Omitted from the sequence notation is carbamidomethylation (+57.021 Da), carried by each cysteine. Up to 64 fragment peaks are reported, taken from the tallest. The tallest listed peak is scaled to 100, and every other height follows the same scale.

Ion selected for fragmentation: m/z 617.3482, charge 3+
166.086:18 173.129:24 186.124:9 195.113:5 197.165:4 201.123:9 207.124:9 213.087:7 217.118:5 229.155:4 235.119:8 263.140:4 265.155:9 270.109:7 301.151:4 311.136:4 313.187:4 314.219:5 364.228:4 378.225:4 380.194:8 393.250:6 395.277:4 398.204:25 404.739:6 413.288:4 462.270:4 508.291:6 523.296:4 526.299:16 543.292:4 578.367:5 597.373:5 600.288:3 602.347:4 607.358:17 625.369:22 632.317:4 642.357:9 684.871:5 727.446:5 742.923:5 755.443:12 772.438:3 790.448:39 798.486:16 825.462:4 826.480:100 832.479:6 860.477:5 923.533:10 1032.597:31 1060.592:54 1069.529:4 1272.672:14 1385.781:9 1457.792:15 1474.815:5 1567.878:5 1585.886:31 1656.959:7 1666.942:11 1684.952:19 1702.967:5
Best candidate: TVGERVIAPHPDGKKVF 99%
Molecular formula: C84H136N24O23
Calculated mass: 1849.0210 Da
Precursor error: +0.9 ppm
Intensity explained: 83%
Bonds covered: 11 of 16
Observed mass: 1849.023 Da
Residues the ladder does not order: T1-V2, G3-R5, P11-D12, G13-K14
Ion assignments: 166.086 y_1; 173.129 a_2; 186.124 GK internal; 201.123 b_2; 207.124 PH-CO internal; 213.087 PD internal; 235.119 PH internal; 263.140 b_5-H2O²⁺; 265.155 y_2; 270.109 PDG internal; 301.151 DGK internal; 314.219 GKK internal; 378.225 b_7²⁺; 393.250 y_3; 398.204 PDGK internal; 404.739 b_8-H2O²⁺; 413.288 GKKV internal; 462.270 b_9²⁺; 526.299 PDGKK internal; 543.292 b_5; 578.367 y_5; 625.369 PDGKKV internal; 632.317 PHPDGK internal; 642.357 b_6; 727.446 a_7; 755.443 b_7; 772.438 y_7-H2O; 790.448 y_7; 798.486 a_8; 825.462 y_15²⁺; 826.480 b_8; 923.533 b_9; 1032.597 a_10; 1060.592 b_10; 1272.672 b_12; 1457.792 b_14; 1567.878 b_15-H2O; 1585.886 b_15; 1656.959 a_16; 1666.942 b_16-H2O; 1684.952 b_16

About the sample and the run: The origin of the sample is Caenorhabditis elegans. Conditions of this sample: strain: syp-4::ha(ie29); gfp::cosa-1(meIs8); genotype: HA-tagged SYP-4, GFP-tagged COSA-1; material: meiotic nuclei from germline; time: young adult (48 hours after L1); medium: peptone-enriched nematode growth medium with E. coli OP50; treatment: bait: anti-HA antibody (SYP-4::HA); extract: anti-HA immunoprecipitation, in-gel digestion. Proteins were cut into peptides with chymotrypsin.